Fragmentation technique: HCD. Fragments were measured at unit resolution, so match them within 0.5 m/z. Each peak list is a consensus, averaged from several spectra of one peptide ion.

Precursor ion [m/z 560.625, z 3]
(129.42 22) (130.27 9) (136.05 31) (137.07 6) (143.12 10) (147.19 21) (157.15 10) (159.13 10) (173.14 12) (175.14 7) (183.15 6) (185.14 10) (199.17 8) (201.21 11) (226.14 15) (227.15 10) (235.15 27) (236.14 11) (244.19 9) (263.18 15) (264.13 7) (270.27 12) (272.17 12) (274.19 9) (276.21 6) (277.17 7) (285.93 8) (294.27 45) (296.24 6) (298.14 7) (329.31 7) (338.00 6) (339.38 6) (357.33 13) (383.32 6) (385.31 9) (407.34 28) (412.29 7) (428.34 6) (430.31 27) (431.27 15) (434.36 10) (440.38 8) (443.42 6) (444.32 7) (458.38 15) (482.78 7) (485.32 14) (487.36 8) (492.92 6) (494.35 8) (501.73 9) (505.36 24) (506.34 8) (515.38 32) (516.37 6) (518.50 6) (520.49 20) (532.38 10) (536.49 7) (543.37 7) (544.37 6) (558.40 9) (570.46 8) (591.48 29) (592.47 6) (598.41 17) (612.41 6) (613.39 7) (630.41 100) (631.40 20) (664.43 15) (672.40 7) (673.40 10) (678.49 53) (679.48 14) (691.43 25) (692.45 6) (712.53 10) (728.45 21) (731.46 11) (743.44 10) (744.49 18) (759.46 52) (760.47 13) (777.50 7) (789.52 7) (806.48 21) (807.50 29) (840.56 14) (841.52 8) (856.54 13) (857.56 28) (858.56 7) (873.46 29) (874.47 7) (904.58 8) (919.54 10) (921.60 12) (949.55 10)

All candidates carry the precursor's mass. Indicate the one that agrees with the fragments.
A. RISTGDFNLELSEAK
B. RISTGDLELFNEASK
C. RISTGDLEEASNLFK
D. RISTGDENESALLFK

Option D: RISTGDENESALLFK. Count the b and y ions that match: 12 for A, 11 for B, 13 for C and 19 for D.

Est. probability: 99%
Matched peaks:
- 136.05: b2^2
- 147.19: y1
- 270.27: b2
- 276.21: y2-H2O
- 294.27: y2
- 296.24: y5^2
- 329.31: a3
- 339.38: b3-H2O
- 357.33: b3
- 407.34: y3
- 440.38: b4-H2O
- 458.38: b4
- 487.36: a5
- 501.73: b9^2
- 515.38: b5
- 516.37: b5 isotope
- 520.49: y4
- 591.48: y5
- 592.47: y5 isotope
- 613.39: b6-NH3
- 630.41: b6
- 631.40: b6 isotope
- 678.49: y6
- 679.48: y6 isotope
- 759.46: b7
- 760.47: b7 isotope
- 789.52: y7-H2O
- 807.50: y7
- 873.46: b8
- 874.47: b8 isotope
- 904.58: y8-NH3
- 921.60: y8